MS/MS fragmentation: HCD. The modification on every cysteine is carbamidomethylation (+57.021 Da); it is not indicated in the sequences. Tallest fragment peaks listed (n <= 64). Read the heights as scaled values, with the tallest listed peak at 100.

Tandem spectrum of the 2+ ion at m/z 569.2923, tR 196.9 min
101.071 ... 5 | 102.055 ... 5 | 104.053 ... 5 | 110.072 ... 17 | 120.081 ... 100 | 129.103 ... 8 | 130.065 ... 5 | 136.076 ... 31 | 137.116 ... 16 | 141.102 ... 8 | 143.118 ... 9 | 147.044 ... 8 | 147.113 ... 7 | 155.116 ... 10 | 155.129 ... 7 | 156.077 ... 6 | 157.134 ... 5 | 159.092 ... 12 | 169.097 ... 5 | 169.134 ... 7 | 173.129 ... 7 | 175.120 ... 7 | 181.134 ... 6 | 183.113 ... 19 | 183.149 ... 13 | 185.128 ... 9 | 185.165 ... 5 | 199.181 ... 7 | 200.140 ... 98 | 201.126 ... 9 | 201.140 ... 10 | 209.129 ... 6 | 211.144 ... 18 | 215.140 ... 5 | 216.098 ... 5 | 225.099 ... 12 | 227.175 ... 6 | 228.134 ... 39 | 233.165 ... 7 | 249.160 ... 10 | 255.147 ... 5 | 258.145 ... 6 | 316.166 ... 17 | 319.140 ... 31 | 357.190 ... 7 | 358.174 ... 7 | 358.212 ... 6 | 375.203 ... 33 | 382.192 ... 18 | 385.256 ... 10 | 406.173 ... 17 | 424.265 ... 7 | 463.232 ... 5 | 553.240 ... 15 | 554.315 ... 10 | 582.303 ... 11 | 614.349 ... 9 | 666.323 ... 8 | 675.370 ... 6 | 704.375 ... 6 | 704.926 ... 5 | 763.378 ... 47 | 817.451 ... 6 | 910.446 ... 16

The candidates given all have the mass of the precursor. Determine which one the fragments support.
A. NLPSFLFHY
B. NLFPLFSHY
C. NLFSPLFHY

Option B.

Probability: 0.99
Fragment matches: 110.072 (H immonium), 120.081 (F immonium), 136.076 (Y immonium), 183.149 (int. PL-CO), 200.140 (a_2), 211.144 (int. PL), 225.099 (int. SH), 228.134 (b_2), 319.140 (y_2), 357.190 (b_3-H2O), 358.174 (b_3-NH3), 358.212 (int. LFP), 375.203 (b_3), 382.192 (y_6++), 406.173 (y_3), 553.240 (y_4), 582.303 (int. PLFSH), 666.323 (y_5), 763.378 (y_6), 910.446 (y_7)